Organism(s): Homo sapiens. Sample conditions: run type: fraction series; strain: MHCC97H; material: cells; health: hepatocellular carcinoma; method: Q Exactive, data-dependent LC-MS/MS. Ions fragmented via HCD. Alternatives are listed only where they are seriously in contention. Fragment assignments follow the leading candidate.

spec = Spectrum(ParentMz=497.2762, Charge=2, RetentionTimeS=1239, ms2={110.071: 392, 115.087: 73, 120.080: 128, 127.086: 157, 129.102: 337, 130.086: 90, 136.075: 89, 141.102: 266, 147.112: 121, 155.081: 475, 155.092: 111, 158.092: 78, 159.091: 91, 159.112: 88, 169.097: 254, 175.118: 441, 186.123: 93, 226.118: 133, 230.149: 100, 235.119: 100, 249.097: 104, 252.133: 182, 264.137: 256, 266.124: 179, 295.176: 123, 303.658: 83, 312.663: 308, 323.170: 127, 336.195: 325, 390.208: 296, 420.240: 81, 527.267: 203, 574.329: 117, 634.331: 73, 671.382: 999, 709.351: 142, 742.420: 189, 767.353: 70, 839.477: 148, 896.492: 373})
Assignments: 175.118 (y1+ +R) | 574.329 (y5+) | 671.382 (y6+ +P) | 336.195 (y6++) | 742.420 (y7+ +A) | 839.477 (y8+ +P) | 420.240 (y8++) | 896.492 (y9+ +G) | 155.081 (b2+ +PG) | 252.133 (b3+ +P) | 323.170 (b4+ +A) | 158.092 (y1-NH3+) | 127.086 (a2+) | 295.176 (a4+) | 141.102 (internal PA-CO) | 169.097 (internal PA) | 226.118 (internal GPA)
Best candidate: PGPAPTNLAR 0.99
Modifications: none
Calculated mass: 992.5403 Da
Precursor mass error: -2.5 ppm
Intensity explained: 56%
Bonds covered: 6 of 9
Organism: Homo sapiens
Measured neutral mass: 992.538 Da
Order not shown by the fragments: T6-A9